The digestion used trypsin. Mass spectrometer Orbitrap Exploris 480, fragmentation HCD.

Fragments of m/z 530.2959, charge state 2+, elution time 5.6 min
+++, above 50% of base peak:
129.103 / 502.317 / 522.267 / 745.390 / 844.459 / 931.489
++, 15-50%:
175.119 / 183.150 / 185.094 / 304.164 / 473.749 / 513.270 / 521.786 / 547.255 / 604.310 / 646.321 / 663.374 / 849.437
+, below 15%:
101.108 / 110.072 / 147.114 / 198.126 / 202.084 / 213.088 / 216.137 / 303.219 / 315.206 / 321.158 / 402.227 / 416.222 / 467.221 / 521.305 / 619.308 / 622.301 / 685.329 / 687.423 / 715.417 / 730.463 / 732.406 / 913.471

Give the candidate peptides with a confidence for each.
  KSVVVNEER	secure

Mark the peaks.
101.108 is a1 | 175.119 is y1 | 198.126 is b2-18 | 216.137 is b2 | 304.164 is y2 | 315.206 is b3 | 521.786 is precursor-17^2 | 547.255 is y4 | 646.321 is y5 | 745.390 is y6 | 844.459 is y7 | 913.471 is y8-18 | 931.489 is y8